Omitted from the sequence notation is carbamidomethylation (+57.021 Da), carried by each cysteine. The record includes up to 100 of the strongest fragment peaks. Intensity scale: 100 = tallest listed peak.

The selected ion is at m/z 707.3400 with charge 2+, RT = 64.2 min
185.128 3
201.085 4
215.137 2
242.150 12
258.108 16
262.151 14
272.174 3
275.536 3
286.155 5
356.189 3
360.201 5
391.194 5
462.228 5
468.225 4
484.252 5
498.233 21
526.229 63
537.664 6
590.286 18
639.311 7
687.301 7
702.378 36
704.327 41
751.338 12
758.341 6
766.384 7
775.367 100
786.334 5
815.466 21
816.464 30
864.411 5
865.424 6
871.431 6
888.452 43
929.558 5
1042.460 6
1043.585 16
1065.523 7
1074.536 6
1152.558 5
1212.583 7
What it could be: {"(-17.03)-QEVWLANGAAESR": "99%"}
Mods: cyclisation to pyroglutamate on the N-terminus
Theoretical neutral mass: 1412.6684 Da
Mass error: -2.1 ppm
Share of listed intensity explained: 61%
Bond coverage: 8 of 12
Source protein: Ribonuclease T2 (RNASET2, O00584)
Location: 224-236
Protein's organism: Homo sapiens
Neutral mass: 1412.665 Da
Fragment ions:
* 775.367 = y(8)
* 526.229 = b(4)
* 888.452 = y(9)
* 704.327 = y(7)
* 498.233 = a(4)
* 590.286 = y(6)
* 262.151 = y(2)
* 687.301 = y(7)-17
* 639.311 = b(5)
* 1074.536 = y(10)
* 758.341 = y(8)-17
* 871.431 = y(9)-17
* 286.155 = internal-VW
* 462.228 = y(4)
* 391.194 = y(3)
* 201.085 = internal-AE
* 185.128 = internal-LA

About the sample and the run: The sample is from Homo sapiens. Experimental condition: material: exosomes (extracellular vesicles) from AML blasts; clinical group: acute myeloid leukemia; method: LC-MS/MS, Q Exactive. The protein sample was treated with trypsin for digestion. Fragmentation by HCD.